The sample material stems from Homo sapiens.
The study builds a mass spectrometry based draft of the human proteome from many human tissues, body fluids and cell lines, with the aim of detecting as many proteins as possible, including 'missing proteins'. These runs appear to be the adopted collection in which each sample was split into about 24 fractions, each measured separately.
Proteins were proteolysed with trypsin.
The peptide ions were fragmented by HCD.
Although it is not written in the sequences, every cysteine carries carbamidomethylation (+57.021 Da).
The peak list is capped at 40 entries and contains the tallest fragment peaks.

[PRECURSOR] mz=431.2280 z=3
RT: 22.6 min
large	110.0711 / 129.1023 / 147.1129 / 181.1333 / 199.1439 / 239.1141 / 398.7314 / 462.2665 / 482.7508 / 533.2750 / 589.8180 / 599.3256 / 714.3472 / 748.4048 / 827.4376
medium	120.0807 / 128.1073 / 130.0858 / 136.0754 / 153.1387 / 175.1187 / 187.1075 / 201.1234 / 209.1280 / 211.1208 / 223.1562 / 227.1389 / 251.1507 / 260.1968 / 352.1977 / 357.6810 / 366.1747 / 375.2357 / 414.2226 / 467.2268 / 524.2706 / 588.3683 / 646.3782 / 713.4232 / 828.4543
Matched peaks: 110.0711 -> immonium H, 175.1187 -> y1, 199.1439 -> a2, 201.1234 -> internal-SL, 209.1280 -> b2-H2O, 211.1208 -> internal-TH-CO, 223.1562 -> internal-HI-CO, 227.1389 -> b2, 239.1141 -> internal-TH, 251.1507 -> internal-HI, 352.1977 -> internal-LTH, 357.6810 -> y6 2+, 366.1747 -> internal-HID, 375.2357 -> y3, 414.2226 -> y7 2+, 462.2665 -> y4, 467.2268 -> internal-THID, 482.7508 -> y8 2+, 524.2706 -> y9-H2O 2+, 533.2750 -> y9 2+, 589.8180 -> y10 2+, 599.3256 -> y5, 714.3472 -> y6, 827.4376 -> y7
Call: [Acetyl]-ALTHIDHSLSR
Posterior probability: 99%
Mods: acetylation on the N-terminus | Formula: C55H90N18O18 | Precursor error: -4.5 ppm | Backbone bonds with an ion: 9 of 10 | Source protein: Methionine--tRNA ligase, cytoplasmic (MARS1, P56192) | Taxon: Homo sapiens